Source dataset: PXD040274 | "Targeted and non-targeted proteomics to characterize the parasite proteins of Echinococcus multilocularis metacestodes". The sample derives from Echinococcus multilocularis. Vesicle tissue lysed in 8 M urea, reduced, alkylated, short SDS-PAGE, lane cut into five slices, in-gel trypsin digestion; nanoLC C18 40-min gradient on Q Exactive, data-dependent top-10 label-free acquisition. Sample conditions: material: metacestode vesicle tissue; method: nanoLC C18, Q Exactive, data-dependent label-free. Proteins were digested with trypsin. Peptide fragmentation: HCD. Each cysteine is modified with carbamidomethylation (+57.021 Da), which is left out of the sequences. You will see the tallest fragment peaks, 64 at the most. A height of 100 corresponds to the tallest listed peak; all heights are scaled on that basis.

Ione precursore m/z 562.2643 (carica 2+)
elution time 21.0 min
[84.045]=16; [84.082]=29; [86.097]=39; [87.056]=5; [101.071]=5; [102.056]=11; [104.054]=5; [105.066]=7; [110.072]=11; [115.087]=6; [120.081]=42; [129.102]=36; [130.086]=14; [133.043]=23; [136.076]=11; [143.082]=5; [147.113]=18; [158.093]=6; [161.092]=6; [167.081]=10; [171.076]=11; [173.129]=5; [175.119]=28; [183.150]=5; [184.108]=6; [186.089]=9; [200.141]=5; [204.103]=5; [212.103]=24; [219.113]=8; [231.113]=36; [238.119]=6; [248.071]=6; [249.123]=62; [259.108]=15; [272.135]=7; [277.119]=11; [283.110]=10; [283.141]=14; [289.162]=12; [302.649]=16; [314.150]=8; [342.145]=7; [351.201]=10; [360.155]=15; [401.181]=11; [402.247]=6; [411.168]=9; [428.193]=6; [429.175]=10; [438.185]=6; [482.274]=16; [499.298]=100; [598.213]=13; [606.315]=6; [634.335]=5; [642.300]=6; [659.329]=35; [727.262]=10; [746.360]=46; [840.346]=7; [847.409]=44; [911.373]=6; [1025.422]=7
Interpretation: EFTSCPLNR
Confidence in the match: 99%
Lower-ranked matches: none found
Modified residues: only the fixed ones
Chemical formula: C47H74N14O16S
Calculated mass: 1122.5128 Da
Share of listed intensity explained: 55%
Cleavages seen: 7 of 8
Protein match: Protein FAM98A (EmuJ_000433700, A0A068Y4J4)
Location: 278-286
Observed mass: 1122.514 Da
Identified fragments: {"y4": 499.298, "a2": 249.123, "y6": 746.360, "y7": 847.409, "imm F": 120.081, "imm L/I": 86.097, "y5": 659.329, "y1": 175.119, "imm C(cam)": 133.043, "y4-NH3": 482.274, "imm E-H2O": 84.045, "b3-H2O": 360.155, "b2-H2O": 259.108, "y2": 289.162, "b2": 277.119, "a1": 102.056, "y2-NH3": 272.135, "internal SC": 248.071, "y5-NH3": 642.300, "y1-NH3": 158.093, "y3": 402.247, "imm N": 87.056}